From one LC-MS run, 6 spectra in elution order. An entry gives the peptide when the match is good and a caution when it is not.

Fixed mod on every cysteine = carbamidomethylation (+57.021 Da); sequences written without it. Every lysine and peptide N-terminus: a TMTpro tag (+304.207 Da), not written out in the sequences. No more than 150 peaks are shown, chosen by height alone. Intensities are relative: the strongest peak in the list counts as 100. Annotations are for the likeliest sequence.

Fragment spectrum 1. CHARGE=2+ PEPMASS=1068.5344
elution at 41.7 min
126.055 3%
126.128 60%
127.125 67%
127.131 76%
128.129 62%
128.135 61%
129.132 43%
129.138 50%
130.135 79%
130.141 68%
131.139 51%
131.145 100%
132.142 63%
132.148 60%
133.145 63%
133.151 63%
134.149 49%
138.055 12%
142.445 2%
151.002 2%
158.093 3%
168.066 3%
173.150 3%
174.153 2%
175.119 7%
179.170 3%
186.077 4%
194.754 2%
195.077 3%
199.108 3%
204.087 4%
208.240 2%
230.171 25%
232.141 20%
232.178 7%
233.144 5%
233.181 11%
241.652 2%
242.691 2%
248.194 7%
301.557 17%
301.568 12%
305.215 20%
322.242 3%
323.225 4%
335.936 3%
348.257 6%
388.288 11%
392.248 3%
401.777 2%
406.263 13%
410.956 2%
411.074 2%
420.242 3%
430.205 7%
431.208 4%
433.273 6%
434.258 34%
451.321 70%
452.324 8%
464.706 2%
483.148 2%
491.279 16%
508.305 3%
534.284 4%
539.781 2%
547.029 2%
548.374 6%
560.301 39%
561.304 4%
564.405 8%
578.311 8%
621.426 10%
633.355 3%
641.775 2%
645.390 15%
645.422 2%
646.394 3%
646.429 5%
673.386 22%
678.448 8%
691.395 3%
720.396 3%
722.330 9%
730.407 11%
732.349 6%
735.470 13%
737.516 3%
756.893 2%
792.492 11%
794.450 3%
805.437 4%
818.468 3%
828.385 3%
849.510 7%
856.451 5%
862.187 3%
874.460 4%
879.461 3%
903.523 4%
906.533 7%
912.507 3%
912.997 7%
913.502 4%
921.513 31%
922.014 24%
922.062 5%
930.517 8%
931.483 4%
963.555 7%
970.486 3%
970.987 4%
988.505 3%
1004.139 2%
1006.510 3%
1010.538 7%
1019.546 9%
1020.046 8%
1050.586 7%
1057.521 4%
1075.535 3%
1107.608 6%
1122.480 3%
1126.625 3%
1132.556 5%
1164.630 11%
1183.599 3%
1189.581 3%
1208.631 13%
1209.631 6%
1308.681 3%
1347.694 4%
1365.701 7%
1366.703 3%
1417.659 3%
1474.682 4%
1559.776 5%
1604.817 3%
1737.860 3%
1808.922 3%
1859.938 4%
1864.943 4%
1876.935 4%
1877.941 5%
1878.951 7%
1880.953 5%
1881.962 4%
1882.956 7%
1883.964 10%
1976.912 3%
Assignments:
ion	m/z
tag reporter	126.128
tag reporter	127.125
tag reporter	127.131
tag reporter	128.129
tag reporter	128.135
tag reporter	129.132
tag reporter	129.138
tag reporter	130.135
tag reporter	130.141
tag reporter	131.139
tag reporter	131.145
tag reporter	132.142
tag reporter	132.148
tag reporter	133.145
tag reporter	133.151
tag reporter	134.149
whole tag	305.215
a1	406.263
b1	434.258
y1	451.321
y1 13C	452.324
b2	491.279
b3-18	560.301
b3-18 13C	561.304
y2	564.405
b3	578.311
y3	621.426
b4-18	673.386
y4	678.448
b4	691.395
b5-18	730.407
y5	735.470
y6	792.492
b6	805.437
y7	849.510
b7-98	874.460
y8	906.533
b8-98	931.483
y9	963.555
b9-98	988.505
precursor-98^2	1019.546
precursor-98^2 13C	1020.046
y10	1050.586
b10-98	1075.535
y11	1107.608
b11-98	1132.556
y12	1164.630
b12-98	1189.581
y15-98	1347.694
b16-98	1417.659
b17-98	1474.682
Sequence: EGSIGGS(+79.97)GGSGGGGGGGLK
Confidence in the match: 85%
Alternatives: EGS(+79.97)IGGSGGSGGGGGGGLK 15%
Same sequence; the site is what is uncertain.
Chemical formula: C72[13C]14H145N22[15N]4O34P; Theoretical neutral mass: 2135.0505 Da; Protein: Ras/Rap GTPase-activating protein SynGAP (Syngap1, F6SEU4)

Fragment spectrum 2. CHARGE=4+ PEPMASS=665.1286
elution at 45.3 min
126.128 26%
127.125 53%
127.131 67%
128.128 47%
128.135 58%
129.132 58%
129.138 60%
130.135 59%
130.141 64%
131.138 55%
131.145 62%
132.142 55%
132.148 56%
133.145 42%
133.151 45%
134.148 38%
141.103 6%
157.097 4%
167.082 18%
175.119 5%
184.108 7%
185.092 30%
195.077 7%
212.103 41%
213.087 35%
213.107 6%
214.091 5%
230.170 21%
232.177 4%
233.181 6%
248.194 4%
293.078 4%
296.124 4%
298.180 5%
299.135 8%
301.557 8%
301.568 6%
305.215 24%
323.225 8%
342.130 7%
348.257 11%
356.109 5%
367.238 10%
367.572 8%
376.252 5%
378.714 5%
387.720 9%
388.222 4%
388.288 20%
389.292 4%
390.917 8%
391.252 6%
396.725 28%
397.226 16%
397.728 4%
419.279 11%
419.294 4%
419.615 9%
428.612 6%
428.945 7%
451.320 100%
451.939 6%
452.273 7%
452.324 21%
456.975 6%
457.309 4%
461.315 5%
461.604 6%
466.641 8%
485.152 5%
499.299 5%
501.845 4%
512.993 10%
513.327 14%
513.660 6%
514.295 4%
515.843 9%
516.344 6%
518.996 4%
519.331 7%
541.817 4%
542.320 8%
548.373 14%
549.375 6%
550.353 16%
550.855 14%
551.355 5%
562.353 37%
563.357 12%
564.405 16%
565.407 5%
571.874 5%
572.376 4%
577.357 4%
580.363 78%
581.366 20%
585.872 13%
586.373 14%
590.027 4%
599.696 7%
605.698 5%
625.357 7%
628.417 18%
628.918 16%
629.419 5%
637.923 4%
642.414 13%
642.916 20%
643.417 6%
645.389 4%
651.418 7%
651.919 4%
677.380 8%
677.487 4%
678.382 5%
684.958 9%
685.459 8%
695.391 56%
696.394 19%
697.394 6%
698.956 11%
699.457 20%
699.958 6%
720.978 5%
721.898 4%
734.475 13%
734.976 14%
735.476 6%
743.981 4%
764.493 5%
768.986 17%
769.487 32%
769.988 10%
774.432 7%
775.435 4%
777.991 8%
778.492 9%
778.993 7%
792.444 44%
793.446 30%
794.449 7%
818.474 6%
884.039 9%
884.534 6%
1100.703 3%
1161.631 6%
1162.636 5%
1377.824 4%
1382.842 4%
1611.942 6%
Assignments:
ion	m/z
tag reporter	126.128
tag reporter	127.125
tag reporter	127.131
tag reporter	128.128
tag reporter	128.135
tag reporter	129.132
tag reporter	129.138
tag reporter	130.135
tag reporter	130.141
tag reporter	131.138
tag reporter	131.145
tag reporter	132.142
tag reporter	132.148
tag reporter	133.145
tag reporter	133.151
tag reporter	134.148
int(SPN)	299.135
whole tag	305.215
int(PDE)	342.130
y4-18^2	387.720
y4-18^2 13C	388.222
y4^2	396.725
y4^2 13C	397.226
y4^2 13C2	397.728
y1	451.320
y1 13C	452.324
b1	461.315
b3^2	515.843
b3^2 13C	516.344
b4-98^2	550.353
b4-98^2 13C	550.855
b4-98^2 13C2	551.355
y2-18	562.353
y2-18 13C	563.357
y2	580.363
y2 13C	581.366
b5-98^2	585.872
b5-98^2 13C	586.373
b6-98^2	642.414
b6-98^2 13C	642.916
b6-98^2 13C2	643.417
y3-18	677.380
y3-18 13C	678.382
y3	695.391
y3 13C	696.394
y3 13C2	697.394
b7-98^2	698.956
b7-98^2 13C	699.457
b7-98^2 13C2	699.958
b8-98^2	734.475
b8-98^2 13C	734.976
b8-98^2 13C2	735.476
y4-18	774.432
y4-18 13C	775.435
b9-98^2	777.991
b9-98^2 13C	778.492
b9-98^2 13C2	778.993
y4	792.444
y4 13C	793.446
y4 13C2	794.449
b9-17^2	818.474
Sequence: RKHS(+79.97)AILASPNPDEK via the M+2 peak
Confidence in the match: 99%
Alternatives: none
Chemical formula: C95[13C]21H195N26[15N]6O35P; Theoretical neutral mass: 2654.4727 Da; Protein: Syntaxin-1A (Stx1a, O35526)

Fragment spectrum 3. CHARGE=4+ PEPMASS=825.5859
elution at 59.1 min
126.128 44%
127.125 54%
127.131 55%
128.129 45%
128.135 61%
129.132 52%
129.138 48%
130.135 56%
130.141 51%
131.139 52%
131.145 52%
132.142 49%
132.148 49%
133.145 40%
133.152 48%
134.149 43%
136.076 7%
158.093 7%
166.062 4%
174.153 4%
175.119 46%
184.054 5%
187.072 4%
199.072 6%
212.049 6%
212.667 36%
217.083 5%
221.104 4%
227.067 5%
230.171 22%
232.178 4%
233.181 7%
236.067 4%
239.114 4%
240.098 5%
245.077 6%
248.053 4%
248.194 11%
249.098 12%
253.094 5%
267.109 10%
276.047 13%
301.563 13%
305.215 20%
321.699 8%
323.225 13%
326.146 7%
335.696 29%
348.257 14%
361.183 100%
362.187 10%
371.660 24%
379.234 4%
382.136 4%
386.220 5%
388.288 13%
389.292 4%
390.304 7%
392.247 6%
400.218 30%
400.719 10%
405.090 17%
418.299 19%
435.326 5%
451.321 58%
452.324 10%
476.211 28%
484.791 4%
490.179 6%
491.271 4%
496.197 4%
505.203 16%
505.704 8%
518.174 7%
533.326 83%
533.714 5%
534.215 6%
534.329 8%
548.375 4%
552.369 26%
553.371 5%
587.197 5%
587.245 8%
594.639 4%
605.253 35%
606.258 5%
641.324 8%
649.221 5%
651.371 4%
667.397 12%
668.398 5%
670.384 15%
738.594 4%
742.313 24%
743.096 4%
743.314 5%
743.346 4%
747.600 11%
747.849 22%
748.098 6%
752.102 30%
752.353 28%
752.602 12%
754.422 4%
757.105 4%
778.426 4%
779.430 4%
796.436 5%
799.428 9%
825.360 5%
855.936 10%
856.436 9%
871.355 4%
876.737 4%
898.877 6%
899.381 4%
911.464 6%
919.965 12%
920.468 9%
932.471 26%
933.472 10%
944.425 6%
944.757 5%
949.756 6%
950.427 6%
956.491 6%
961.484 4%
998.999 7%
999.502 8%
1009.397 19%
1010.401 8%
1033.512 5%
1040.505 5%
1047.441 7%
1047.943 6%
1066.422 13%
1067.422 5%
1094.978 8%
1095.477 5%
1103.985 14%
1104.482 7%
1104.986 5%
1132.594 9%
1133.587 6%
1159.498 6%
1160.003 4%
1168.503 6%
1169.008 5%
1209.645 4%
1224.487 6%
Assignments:
ion	m/z
tag reporter	126.128
tag reporter	127.125
tag reporter	127.131
tag reporter	128.129
tag reporter	128.135
tag reporter	129.132
tag reporter	129.138
tag reporter	130.135
tag reporter	130.141
tag reporter	131.139
tag reporter	131.145
tag reporter	132.142
tag reporter	132.148
tag reporter	133.145
tag reporter	133.152
tag reporter	134.149
y1-17	158.093
y1	175.119
whole tag	305.215
b3^2	335.696
y3	361.183
y3 13C	362.187
y6^2	371.660
int(DHE)	382.136
a1	390.304
b4^2	400.218
b4^2 13C	400.719
b1	418.299
y4	476.211
b6-98^2	491.271
b2	533.326
b2 13C	534.329
y5-18	587.245
y5	605.253
y5 13C	606.258
b3	670.384
y6	742.313
y6 13C	743.314
b4	799.428
b12-98^2	855.936
b12-98^2 13C	856.436
y7	871.355
b14-98^2	919.965
b14-98^2 13C	920.468
b16-98^2	998.999
b16-98^2 13C	999.502
b8-98	1209.645
Sequence: LDHELS(+79.97)LDRESEAGTGS(+79.97)S(+79.97)EHEDGER
Confidence in the match: 70%
Alternatives: LDHELS(+79.97)LDRESEAGT(+79.97)GSS(+79.97)EHEDGER 15%; LDHELS(+79.97)LDRESEAGT(+79.97)GS(+79.97)SEHEDGER 10%
Same sequence; the site is what is uncertain.
Protein: DmX-like protein 2 (Dmxl2, Q8BPN8)

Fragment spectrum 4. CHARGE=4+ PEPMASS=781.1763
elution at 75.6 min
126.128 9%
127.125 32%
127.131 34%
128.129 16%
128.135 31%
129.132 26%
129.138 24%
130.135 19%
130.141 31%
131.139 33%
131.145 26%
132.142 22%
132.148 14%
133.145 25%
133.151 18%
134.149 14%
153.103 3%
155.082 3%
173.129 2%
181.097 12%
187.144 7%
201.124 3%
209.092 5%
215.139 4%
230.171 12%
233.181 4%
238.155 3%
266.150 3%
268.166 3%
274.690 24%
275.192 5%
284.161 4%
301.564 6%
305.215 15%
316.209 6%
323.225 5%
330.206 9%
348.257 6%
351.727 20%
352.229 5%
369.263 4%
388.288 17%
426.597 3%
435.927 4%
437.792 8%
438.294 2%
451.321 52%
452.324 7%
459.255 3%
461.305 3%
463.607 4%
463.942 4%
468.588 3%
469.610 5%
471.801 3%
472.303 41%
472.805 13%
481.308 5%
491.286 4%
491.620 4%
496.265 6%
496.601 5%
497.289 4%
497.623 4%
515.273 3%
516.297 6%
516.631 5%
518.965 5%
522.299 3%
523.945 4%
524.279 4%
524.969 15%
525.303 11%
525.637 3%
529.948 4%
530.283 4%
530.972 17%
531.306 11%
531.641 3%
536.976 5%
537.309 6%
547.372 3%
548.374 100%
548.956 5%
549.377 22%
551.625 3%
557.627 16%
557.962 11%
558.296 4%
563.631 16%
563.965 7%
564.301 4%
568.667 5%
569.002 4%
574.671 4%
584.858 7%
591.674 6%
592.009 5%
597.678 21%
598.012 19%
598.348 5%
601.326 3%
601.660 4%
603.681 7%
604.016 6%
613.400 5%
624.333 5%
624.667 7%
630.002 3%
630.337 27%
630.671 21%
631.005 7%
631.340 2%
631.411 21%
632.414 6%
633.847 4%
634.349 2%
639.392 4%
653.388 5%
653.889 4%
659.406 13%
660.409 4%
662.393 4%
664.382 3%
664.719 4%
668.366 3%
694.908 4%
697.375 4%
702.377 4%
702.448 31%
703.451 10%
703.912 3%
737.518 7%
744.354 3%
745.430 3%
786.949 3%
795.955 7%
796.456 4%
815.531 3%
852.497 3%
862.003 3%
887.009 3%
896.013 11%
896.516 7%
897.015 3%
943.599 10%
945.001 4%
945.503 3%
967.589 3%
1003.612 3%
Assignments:
ion	m/z
tag reporter	126.128
tag reporter	127.125
tag reporter	127.131
tag reporter	128.129
tag reporter	128.135
tag reporter	129.132
tag reporter	129.138
tag reporter	130.135
tag reporter	130.141
tag reporter	131.139
tag reporter	131.145
tag reporter	132.142
tag reporter	132.148
tag reporter	133.145
tag reporter	133.151
tag reporter	134.149
int(LS-28)	173.129
int(TL-28)	187.144
int(LS)	201.124
int(TL)	215.139
y2^2	274.690
y2^2 13C	275.192
whole tag	305.215
y3-98^2	316.209
y4-98^2	351.727
y4-98^2 13C	352.229
b1^2	369.263
b2^2	437.792
b2^2 13C	438.294
y1	451.321
y1 13C	452.324
b6^3	468.588
b3-98^2	472.303
b3-98^2 13C	472.805
y2	548.374
y2 13C	549.377
b5-98^2	584.858
y3-98	631.411
y3-98 13C	632.414
b5^2	633.847
b5^2 13C	634.349
b6-98^2	653.388
b6-98^2 13C	653.889
b6^2	702.377
y4-98	702.448
y4-98 13C	703.451
b7-98^2	703.912
b1	737.518
y5-98	815.531
b3-98	943.599
b11-18^2	945.001
b11-18^2 13C	945.503
y7-98	1003.612
Sequence: KHS(+79.97)PQHTTTLSLSTLAT(+79.97)PK via the M+1 peak
Confidence in the match: 75%
Alternatives: none

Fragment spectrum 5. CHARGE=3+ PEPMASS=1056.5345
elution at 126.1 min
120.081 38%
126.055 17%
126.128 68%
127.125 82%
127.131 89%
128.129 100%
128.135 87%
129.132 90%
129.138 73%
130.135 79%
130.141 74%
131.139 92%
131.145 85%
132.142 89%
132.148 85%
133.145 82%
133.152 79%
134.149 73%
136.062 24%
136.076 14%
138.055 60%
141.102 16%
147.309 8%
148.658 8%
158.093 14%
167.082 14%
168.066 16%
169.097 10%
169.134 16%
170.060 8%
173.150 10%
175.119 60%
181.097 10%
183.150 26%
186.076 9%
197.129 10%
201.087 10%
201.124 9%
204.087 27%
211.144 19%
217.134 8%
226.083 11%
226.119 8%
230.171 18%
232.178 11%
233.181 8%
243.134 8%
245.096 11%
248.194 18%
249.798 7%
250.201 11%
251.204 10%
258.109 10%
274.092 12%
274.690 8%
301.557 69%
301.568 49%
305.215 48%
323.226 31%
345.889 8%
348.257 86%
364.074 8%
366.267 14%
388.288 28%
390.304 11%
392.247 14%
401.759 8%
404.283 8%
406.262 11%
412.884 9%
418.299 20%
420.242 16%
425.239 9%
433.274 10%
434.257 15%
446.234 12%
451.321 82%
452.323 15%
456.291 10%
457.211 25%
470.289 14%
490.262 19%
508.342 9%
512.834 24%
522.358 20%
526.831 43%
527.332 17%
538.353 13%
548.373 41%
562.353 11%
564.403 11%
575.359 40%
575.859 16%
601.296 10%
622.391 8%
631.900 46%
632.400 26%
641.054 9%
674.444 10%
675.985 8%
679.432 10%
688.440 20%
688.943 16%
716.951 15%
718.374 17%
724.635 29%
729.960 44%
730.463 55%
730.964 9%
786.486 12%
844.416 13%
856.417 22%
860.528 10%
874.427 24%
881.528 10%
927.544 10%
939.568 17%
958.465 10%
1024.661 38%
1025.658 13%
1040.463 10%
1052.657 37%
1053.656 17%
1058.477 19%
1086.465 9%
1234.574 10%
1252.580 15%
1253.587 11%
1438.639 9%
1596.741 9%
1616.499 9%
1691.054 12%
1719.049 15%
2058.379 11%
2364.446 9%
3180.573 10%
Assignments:
ion	m/z
tag reporter	126.128
tag reporter	127.125
tag reporter	127.131
tag reporter	128.129
tag reporter	128.135
tag reporter	129.132
tag reporter	129.138
tag reporter	130.135
tag reporter	130.141
tag reporter	131.139
tag reporter	131.145
tag reporter	132.142
tag reporter	132.148
tag reporter	133.145
tag reporter	133.152
tag reporter	134.149
y1-17	158.093
y1	175.119
whole tag	305.215
a1	390.304
b4^2	401.759
b1	418.299
b5^2	470.289
y4	490.262
b6^2	526.831
b6^2 13C	527.332
b7^2	575.359
b7^2 13C	575.859
y5-18	601.296
b8^2	631.900
b8^2 13C	632.400
b9-18^2	679.432
b9^2	688.440
b9^2 13C	688.943
y6	718.374
b10-98^2	729.960
b10-98^2 13C	730.463
b10-98^2 13C2	730.964
y8-98	874.427
b5	939.568
a6	1024.661
a6 13C	1025.658
b6	1052.657
b6 13C	1053.656
Sequence: LRVEHLPLLT(+79.97)IEPPSDSS(+79.97)VELSDR via the M+1 peak
Confidence in the match: 30%
Alternatives: LRVEHLPLLTIEPPS(+79.97)DSS(+79.97)VELSDR via the M+1 peak 30%; LRVEHLPLLTIEPPS(+79.97)DS(+79.97)SVELSDR via the M+1 peak 20%; LRVEHLPLLT(+79.97)IEPPSDS(+79.97)SVELSDR via the M+1 peak 15%
Same sequence; the site is what is uncertain.
Protein: IQ motif and SEC7 domain-containing protein 1 (Iqsec1, Q8R0S2)

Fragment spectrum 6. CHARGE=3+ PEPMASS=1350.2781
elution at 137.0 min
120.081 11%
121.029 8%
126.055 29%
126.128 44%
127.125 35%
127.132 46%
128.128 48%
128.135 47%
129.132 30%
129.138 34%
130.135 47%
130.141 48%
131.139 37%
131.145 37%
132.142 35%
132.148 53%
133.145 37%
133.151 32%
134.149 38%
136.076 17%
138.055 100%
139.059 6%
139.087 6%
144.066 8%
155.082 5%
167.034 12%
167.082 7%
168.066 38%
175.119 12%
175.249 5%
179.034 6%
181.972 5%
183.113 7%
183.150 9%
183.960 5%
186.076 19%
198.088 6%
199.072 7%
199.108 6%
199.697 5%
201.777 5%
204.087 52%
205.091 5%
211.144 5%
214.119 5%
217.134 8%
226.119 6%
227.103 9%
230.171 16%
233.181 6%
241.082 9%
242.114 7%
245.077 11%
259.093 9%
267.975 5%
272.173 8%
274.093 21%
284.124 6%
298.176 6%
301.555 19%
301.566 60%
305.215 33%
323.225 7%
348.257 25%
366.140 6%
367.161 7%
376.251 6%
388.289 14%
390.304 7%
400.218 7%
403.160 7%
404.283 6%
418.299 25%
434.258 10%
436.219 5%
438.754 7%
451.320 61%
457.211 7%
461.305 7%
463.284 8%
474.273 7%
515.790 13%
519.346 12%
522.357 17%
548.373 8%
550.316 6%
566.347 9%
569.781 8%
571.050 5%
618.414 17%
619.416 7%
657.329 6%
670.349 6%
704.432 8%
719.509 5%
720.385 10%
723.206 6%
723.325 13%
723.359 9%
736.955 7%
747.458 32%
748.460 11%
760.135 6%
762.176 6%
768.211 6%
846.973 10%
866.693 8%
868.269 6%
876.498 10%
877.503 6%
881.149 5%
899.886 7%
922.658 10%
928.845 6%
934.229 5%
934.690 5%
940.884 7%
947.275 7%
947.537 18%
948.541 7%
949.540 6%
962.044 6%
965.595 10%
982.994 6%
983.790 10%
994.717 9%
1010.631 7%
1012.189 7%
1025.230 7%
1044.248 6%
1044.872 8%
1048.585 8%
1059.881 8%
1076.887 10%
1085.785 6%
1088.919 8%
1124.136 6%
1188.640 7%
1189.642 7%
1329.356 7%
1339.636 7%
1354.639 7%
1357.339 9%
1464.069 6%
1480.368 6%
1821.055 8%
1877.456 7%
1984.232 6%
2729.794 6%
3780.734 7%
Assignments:
ion	m/z
tag reporter	126.128
tag reporter	127.125
tag reporter	127.132
tag reporter	128.128
tag reporter	128.135
tag reporter	129.132
tag reporter	129.138
tag reporter	130.135
tag reporter	130.141
tag reporter	131.139
tag reporter	131.145
tag reporter	132.142
tag reporter	132.148
tag reporter	133.145
tag reporter	133.151
tag reporter	134.149
whole tag	305.215
a1	390.304
b1	418.299
b2	519.346
b3	618.414
b3 13C	619.416
b4	747.458
b4 13C	748.460
b5	876.498
b5 13C	877.503
b6	947.537
b6 13C	948.541
b6 13C2	949.540
b7	1048.585
b9-18	1188.640
b9-18 13C	1189.642
b30-18	3780.734
Sequence: LTVEEATASVSEGGGLQGISM(+15.99)KDS(+79.97)DEEDEEDD via the M+2 peak
Confidence in the match: 25%
Alternatives: LTVEEATAS(+79.97)VSEGGGLQGISM(+15.99)KDSDEEDEEDD via the M+2 peak 20%; LTVEEATASVSEGGGLQGIS(+79.97)M(+15.99)KDSDEEDEEDD via the M+2 peak 15%; LTVEEATASVS(+79.97)EGGGLQGISM(+15.99)KDSDEEDEEDD via the M+2 peak 15%
Same sequence; the site is what is uncertain.

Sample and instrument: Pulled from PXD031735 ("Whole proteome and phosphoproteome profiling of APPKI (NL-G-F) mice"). Sample from Mus musculus. The sample: material: brain. Cleaved with trypsin. Recorded with HCD fragmentation (instrument: Q Exactive HF).